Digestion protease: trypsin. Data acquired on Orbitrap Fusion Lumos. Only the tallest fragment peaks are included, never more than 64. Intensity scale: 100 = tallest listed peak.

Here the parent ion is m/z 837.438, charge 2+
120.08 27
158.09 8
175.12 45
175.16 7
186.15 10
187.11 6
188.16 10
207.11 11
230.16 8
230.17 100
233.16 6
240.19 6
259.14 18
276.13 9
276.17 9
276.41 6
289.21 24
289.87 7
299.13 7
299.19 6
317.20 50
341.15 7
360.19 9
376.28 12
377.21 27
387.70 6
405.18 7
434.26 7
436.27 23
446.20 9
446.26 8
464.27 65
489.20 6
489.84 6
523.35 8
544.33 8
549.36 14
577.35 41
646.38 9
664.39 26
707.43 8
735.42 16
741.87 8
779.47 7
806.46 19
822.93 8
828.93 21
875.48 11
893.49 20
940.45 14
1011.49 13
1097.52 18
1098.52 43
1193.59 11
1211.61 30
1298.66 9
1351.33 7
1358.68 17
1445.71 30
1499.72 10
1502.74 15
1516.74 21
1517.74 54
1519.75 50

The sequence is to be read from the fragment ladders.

In neutral form, the 2+ precursor at m/z 837.438 has a mass of 1672.861 Da.

For the y series, read from the C-terminus and start from water plus a proton (19.018):
y1 175.12: +156.10 = R
y2 276.17: +101.05 = T
y3 377.21: +101.04 = T
y ion 1097.52: +720.31 = an open gap
End of the y ladder to MH+: 576.35 = an open gap

b ladder, read from the N-terminal end, beginning with a proton (1.007):
b1 317.20: +316.19 = S with the terminal +229.16
b2 464.27: +147.07 = F
b3 577.35: +113.08 = L/I
b4 664.39: +87.04 = S
b5 735.42: +71.03 = A
b6 806.46: +71.04 = A
b7 893.49: +87.03 = S

Across the two ladders, b 893.49 to the complement of y 377.21: 404.18 = an open gap

The steps fix [TMT6plex]-SFLSAAS{404.18}TTR, where a mass stands for residues that they leave open. Leu and Ile weigh the same, so both are written L.

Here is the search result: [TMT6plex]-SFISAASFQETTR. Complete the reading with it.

Gap 404.18 -> FQE (404.170)
Total: 1672.862 Da calculated, 1672.861 Da from the precursor.

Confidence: secure
Marked peaks: 120.08 imm F; 158.09 y1-NH3; 175.12 y1; 230.17 cleaved tag; 259.14 y2-NH3; 276.13 int(FQ); 276.17 y2; 289.21 a1; 317.20 b1; 360.19 y3-NH3; 377.21 y3; 405.18 int(FQE); 436.27 a2; 446.26 b2-H2O; 464.27 b2; 549.36 a3; 577.35 b3; 646.38 b4-H2O; 664.39 b4; 707.43 a5; 735.42 b5; 806.46 b6; 828.93 parent-NH3(2+); 875.48 b7-H2O; 893.49 b7; 1097.52 y10